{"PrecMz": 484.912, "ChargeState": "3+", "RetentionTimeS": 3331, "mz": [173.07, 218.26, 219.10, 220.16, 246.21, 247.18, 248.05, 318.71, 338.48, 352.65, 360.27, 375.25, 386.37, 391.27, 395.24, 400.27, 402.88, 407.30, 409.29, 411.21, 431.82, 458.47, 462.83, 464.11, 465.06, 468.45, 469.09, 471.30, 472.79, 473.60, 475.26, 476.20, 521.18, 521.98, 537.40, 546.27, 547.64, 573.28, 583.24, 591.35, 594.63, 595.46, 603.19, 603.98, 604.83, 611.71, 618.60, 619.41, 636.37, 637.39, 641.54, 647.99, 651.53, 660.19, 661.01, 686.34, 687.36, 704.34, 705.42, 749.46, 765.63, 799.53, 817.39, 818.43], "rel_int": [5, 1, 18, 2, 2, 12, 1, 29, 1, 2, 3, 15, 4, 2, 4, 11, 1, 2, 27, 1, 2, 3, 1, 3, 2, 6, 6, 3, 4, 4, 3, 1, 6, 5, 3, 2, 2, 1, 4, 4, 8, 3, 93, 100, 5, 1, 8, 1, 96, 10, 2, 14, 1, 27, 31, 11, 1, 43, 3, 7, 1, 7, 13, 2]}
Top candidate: GTETSDLIFENVK
Confidence: 99%
Mods: none
Share of listed intensity explained: 57%
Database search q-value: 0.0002
Protein match: Acyl-CoA dehydrogenase, short-chain specific (acdB, Q188I5)
Protein positions: 204-216
Species: Clostridioides difficile
Peak identities:
318.71 y5^2
352.65 b7^2
360.27 y3
375.25 y6^2
400.27 b8-H2O^2
409.29 b8^2
471.30 y4-H2O
583.24 y10^2
591.35 b6
603.98 b11^2
636.37 y5
637.39 y5 iso1
647.99 y11^2
686.34 b7-H2O
687.36 b7-H2O iso1
704.34 b7
705.42 b7 iso1
749.46 y6
817.39 b8
818.43 b8 iso1

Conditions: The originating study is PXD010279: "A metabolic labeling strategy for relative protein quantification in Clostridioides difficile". This one is from Clostridioides difficile 630. The proteins were cleaved with trypsin. Data were collected with CID fragmentation on LTQ Orbitrap Velos. Fragment tolerance: 0.5 m/z.